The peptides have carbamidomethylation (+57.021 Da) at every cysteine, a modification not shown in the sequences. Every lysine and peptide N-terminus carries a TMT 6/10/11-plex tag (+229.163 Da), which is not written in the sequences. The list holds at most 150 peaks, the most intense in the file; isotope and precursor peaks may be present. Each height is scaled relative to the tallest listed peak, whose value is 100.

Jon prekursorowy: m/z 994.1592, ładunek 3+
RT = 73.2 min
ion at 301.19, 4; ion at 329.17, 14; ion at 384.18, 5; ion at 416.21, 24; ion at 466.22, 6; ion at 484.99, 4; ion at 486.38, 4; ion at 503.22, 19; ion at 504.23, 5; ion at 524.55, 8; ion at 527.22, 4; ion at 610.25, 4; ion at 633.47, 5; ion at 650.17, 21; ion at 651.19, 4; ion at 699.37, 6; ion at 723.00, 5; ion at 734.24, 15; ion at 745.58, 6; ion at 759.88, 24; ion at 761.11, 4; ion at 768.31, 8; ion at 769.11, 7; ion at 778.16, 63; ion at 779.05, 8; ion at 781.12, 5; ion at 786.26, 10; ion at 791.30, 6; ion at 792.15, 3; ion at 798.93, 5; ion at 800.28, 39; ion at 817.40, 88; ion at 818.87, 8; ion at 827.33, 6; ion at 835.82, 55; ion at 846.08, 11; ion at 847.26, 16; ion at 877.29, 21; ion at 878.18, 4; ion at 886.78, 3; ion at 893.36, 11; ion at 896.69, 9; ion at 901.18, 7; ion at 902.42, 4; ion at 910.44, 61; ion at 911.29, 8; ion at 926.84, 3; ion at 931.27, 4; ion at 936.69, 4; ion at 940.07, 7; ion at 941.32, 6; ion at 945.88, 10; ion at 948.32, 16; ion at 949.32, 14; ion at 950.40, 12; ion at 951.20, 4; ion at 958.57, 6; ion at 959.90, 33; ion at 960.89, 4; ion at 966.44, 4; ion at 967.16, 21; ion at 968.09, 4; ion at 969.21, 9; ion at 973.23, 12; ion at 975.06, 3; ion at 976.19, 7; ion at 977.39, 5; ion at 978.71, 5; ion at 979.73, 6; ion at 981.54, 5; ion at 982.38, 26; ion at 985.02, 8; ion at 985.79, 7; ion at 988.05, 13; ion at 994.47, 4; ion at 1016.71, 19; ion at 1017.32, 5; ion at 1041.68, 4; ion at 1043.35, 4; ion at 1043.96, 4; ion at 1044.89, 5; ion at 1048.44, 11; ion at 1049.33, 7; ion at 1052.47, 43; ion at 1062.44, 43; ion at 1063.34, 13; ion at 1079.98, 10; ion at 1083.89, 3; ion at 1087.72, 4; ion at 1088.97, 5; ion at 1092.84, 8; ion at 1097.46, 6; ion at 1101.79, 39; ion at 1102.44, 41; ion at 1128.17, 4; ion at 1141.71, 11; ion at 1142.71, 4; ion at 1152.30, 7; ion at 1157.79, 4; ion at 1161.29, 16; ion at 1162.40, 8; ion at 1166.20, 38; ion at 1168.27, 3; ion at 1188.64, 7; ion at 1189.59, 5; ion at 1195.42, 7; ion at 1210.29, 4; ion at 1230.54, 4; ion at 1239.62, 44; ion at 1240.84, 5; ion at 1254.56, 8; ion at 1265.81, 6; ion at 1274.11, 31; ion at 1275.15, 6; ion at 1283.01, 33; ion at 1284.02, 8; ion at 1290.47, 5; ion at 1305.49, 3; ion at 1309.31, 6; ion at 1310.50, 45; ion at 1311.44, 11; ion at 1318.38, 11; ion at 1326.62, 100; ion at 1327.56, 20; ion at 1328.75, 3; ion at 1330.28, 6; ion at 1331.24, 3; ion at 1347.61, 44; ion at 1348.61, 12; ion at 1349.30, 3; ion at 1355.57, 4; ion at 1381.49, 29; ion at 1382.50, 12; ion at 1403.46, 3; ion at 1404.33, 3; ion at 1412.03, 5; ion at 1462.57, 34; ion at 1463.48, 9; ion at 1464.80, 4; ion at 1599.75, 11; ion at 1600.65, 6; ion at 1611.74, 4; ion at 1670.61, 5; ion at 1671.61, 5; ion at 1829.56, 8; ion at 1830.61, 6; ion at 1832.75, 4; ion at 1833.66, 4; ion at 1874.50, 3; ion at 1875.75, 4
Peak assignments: 416.21 [y_4+] | 503.22 [y_5+ +S] | 650.17 [y_6+ +F] | 778.16 [y_7+ +Q] | 877.29 [y_8+ +V] | 948.32 [y_9+ +A] | 1062.44 [y_10+ +N] | 1161.29 [y_11+ +V] | 1290.47 [y_12+ +E] | 1347.61 [y_13+ +G] | 1462.57 [y_14+ +D] | 1599.75 [y_15+ +H] | 800.28 [y_15++] | 1670.61 [y_16+ +A] | 835.82 [y_16++] | 893.36 [y_17++ +D] | 967.16 [y_18++ +F] | 1141.71 [y_21++ +SYV] | 1326.62 [y_25++] | 329.17 [b_1+ +V] | 527.22 [b_3+ +PT] | 699.37 [b_5+ +TA] | 786.26 [b_6+ +S] | 1048.44 [b_8+ +YV] | 1195.42 [b_9+ +F] | 1310.50 [b_10+ +D] | 1381.49 [b_11+ +A] | 759.88 [b_12++ +H] | 817.40 [b_13++ +D] | 846.08 [b_14++ +G] | 910.44 [b_15++ +E] | 959.90 [b_16++ +V] | 1052.47 [b_18++ +NA] | 1102.44 [b_19++ +V] | 1166.20 [b_20++ +Q] | 1239.62 [b_21++ +F] | 1283.01 [b_22++ +S] | 610.25 [b_4-H2O+] | 768.31 [b_6-H2O+] | 1274.11 [b_22-H2O++] | 1016.71 [y_19++ or b_17++] | 988.05 [prec-H2O+++] | 504.23 [y_5+ isotope] | 651.19 [y_6+ isotope] | 779.05 [y_7+ isotope] | 878.18 [y_8+ isotope] | 1049.33 [b_8+ isotope] | 1063.34 [y_10+ isotope] | 1162.40 [y_11+ isotope] | 1311.44 [b_10+ isotope] | 1348.61 [y_13+ isotope] | 1382.50 [b_11+ isotope] | 1463.48 [y_14+ isotope] | 1600.65 [y_15+ isotope] | 1671.61 [y_16+ isotope]
Best candidate: VPTTASYVFDAHDGEVNAVQFSPGSR
Assignment confidence: firm, 99%
Other candidates: none
Chemical formula: C129[13C]4H199N34[15N]O43
Calculated monoisotopic mass: 2979.4566 Da
Explained intensity: 68%
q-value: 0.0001
Taxon: Mus musculus
Precursor neutral mass: 2979.456 Da

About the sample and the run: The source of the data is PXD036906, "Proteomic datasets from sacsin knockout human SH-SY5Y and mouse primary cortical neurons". The sample was taken from Mus musculus. The digesting enzyme was trypsin. Ion dissociation was performed by CID. Fragment masses are of low resolution, good to about 0.5 m/z.